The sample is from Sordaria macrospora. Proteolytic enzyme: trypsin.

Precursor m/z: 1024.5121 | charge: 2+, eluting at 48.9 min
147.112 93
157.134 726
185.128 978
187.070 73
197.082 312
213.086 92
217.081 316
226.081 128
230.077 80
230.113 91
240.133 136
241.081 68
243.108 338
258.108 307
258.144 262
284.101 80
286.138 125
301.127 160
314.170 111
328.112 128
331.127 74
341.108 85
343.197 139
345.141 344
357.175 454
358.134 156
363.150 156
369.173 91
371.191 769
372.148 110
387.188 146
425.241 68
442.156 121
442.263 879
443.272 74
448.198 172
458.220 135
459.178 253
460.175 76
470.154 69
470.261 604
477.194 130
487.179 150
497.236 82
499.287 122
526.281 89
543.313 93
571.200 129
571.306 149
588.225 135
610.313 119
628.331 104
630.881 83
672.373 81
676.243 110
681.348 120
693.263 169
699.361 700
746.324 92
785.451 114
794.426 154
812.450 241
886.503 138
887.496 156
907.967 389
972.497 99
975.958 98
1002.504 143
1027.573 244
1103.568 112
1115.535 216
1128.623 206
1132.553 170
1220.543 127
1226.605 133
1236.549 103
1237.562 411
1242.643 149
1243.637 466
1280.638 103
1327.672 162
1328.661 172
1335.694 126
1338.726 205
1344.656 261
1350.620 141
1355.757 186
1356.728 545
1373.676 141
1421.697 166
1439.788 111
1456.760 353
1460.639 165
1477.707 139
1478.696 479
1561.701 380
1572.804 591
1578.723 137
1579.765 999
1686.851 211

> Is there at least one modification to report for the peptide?
No, none to report.

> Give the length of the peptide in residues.
A total of 20 residues.

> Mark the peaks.
y3	363.150
y4	477.194
y6	693.263
y14	1477.707
b2	185.128
b3	314.170
b4	371.191
b5	470.261
b6	571.306
b7	628.331
b8	699.361
b9	812.450
b11	1027.573
b12	1128.623
b14	1355.757
y2-H2O	217.081
y3-H2O	345.141
y4-H2O	459.178
y6-NH3	676.243
b7-H2O	610.313
b8-H2O	681.348
b14-NH3	1338.726
b15-NH3	1439.788
a2	157.134
a4	343.197
a5	442.263
a6	543.313
int. TGA	230.113
int. GVT-H2O	240.133
int. GVT	258.144
int. EGV	286.138
int. DNQ	358.134
int. NQE	372.148
int. EGVT	387.188
int. DNQE	487.179

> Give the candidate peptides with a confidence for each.
AIEGVTGALKSTNLTDNQES (0.99)

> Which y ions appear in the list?
y3, y4, y6 and y14.